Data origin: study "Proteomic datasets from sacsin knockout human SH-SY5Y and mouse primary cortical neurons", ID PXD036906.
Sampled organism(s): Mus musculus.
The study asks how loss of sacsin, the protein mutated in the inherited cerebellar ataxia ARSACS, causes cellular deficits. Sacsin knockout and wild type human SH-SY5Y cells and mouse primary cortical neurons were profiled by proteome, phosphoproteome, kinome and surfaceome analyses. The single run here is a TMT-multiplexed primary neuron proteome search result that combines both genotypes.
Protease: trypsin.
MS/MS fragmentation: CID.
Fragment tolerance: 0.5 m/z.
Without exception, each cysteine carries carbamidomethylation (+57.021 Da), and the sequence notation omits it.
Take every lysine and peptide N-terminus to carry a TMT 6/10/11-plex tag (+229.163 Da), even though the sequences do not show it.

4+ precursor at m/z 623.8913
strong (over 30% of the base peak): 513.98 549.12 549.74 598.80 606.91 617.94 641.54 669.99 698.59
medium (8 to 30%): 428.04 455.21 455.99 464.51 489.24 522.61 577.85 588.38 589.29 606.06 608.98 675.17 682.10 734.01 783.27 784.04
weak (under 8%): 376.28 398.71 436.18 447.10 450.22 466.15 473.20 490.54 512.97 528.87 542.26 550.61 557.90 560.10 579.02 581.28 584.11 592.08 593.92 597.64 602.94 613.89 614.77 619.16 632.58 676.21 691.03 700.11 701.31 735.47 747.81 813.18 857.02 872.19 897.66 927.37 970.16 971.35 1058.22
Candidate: VLVVSSIVAGGPQKPEPK
Posterior probability: 99%
Modified residues: only the fixed ones
Formula: C106[13C]12H201N24[15N]3O30
Monoisotopic mass: 2491.5346 Da
Protein: Fragile X messenger ribonucleoprotein 1 (Fmr1, P35922)
Residues: 375-392
Residues the ladder does not order: V1-I7, P12-K14, P15-E16
Peak identities: 698.59 is y9(2+) | 641.54 is y7(2+) | 513.98 is b8(2+) | 669.99 is y8(2+) | 549.74 is b9(2+) | 577.85 is b10(2+) | 734.01 is y10(2+) | 783.27 is y11(2+) | 464.51 is b7(2+) | 376.28 is y1 | 897.66 is b14(2+) | 473.20 is y2